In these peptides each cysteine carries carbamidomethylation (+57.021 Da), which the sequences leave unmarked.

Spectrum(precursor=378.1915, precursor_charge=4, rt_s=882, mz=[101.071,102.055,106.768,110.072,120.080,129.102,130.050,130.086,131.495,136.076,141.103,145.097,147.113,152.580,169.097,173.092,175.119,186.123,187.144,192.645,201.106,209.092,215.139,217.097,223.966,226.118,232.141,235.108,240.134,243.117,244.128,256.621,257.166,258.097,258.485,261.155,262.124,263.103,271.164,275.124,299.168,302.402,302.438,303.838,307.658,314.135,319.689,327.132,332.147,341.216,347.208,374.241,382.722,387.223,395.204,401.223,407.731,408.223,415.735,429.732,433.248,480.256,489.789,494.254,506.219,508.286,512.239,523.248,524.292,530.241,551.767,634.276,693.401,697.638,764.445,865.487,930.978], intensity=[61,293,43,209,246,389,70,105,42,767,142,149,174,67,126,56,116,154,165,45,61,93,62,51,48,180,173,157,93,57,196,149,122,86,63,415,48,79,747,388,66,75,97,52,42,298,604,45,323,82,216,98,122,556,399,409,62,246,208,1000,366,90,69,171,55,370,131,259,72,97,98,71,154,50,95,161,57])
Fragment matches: 261.155: y2, 129.102: y1-H2O, 102.055: imm E, 523.248: y4, 120.080: imm F, 408.223: y3, 244.128: b2, 226.118: b2-H2O, 147.113: y1, 494.254: b9++, 130.086: y1-NH3, 551.767: b10++, 506.219: y4-NH3
Best hit: KDEISVDSLDFNK, 90%
Elemental formula: C65H104N16O25; Intensity explained: 20%; Measured neutral mass: 1508.737 Da; Stretches of unproven order: K1-D2, E3-L9

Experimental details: The analysed material came from Homo sapiens. Sample conditions: material: synovial fluid; clinical group: knee osteoarthritis. Cleaved with trypsin. Instrument and fragmentation method: Q Exactive HF-X, HCD.